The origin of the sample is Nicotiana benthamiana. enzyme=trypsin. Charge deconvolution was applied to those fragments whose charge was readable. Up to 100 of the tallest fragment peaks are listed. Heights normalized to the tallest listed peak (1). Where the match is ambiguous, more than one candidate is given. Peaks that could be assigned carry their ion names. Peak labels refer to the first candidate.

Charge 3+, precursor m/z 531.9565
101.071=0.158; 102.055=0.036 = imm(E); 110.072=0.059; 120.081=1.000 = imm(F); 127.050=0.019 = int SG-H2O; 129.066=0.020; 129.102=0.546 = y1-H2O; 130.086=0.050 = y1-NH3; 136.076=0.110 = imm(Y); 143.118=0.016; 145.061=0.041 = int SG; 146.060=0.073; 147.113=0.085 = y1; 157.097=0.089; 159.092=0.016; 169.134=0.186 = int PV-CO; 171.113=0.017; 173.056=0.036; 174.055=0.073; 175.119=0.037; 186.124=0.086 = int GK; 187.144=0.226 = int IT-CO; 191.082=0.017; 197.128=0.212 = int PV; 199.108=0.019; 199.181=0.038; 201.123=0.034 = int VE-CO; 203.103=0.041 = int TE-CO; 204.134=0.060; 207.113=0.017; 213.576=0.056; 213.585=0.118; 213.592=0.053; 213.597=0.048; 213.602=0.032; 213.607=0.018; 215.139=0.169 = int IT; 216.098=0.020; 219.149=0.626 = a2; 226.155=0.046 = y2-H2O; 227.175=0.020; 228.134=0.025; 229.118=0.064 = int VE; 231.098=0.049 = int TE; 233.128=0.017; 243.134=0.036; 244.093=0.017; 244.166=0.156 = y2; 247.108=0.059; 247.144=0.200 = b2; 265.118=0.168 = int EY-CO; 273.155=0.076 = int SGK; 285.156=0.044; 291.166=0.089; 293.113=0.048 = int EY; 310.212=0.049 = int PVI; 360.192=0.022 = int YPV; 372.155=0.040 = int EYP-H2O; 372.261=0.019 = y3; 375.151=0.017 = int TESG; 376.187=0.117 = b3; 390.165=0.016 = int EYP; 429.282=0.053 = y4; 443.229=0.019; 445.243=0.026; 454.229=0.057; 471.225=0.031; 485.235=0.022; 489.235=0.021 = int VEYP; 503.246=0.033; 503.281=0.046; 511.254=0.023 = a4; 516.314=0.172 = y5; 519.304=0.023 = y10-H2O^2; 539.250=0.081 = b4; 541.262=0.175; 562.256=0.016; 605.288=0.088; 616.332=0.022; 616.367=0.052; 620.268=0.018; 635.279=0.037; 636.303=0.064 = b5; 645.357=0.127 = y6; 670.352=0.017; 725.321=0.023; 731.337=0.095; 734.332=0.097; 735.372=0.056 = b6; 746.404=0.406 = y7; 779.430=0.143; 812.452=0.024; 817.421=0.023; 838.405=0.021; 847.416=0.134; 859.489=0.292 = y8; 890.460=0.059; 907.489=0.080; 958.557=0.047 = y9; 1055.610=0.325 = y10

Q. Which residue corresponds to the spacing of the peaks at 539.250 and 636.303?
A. Between the peaks lies a gap of 97.053, matching proline (P), for which the residue mass is 97.053.

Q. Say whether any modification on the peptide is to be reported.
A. No modifications to list.

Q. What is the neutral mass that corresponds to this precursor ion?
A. The value is 1592.848 Da, the product of (m/z − 1.00728) and 3.

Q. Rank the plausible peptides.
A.
* FVEYPVITESGKPK (prob. 0.99)

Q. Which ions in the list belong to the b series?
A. b2, b3, b4, b5 and b6.